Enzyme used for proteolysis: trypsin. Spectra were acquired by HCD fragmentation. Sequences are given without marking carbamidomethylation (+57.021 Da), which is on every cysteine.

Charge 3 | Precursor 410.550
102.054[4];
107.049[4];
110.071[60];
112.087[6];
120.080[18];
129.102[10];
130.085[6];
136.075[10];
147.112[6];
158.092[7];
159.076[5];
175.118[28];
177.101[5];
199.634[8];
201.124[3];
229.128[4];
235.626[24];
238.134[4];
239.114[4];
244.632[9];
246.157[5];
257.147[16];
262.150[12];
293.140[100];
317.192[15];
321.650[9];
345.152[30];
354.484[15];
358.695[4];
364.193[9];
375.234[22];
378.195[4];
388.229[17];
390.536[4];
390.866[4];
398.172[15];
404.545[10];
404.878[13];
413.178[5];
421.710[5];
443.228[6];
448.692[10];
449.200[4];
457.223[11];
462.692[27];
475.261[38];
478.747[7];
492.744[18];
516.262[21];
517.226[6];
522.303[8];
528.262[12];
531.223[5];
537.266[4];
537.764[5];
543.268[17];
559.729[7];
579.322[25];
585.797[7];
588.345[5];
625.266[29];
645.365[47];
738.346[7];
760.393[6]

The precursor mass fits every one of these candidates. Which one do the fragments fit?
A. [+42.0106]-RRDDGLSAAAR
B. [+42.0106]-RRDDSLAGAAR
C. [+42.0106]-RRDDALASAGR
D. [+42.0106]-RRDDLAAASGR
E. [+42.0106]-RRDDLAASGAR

A. Tally of matched b and y ions: 18 for A, 11 for B, 7 for C, 7 for D and 9 for E.

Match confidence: 99%
Peak assignments: {"293.140": "b4++", "645.365": "y7", "475.261": "y5", "625.266": "b5-NH3", "175.118": "y1", "235.626": "b3++", "516.262": "y10++", "492.744": "b9++", "388.229": "y4", "317.192": "y3", "404.878": "precursor-H2O+++ isotope", "528.262": "b10++", "457.223": "b8++", "404.545": "precursor-H2O+++", "321.650": "b5++", "158.092": "y1-NH3", "738.346": "b6-NH3", "112.087": "R-NH3 immonium", "760.393": "y8", "588.345": "y6", "246.157": "y2", "421.710": "b7++", "159.076": "SA internal", "378.195": "b6++", "238.134": "y5++", "229.128": "y2-NH3", "201.124": "LS internal"}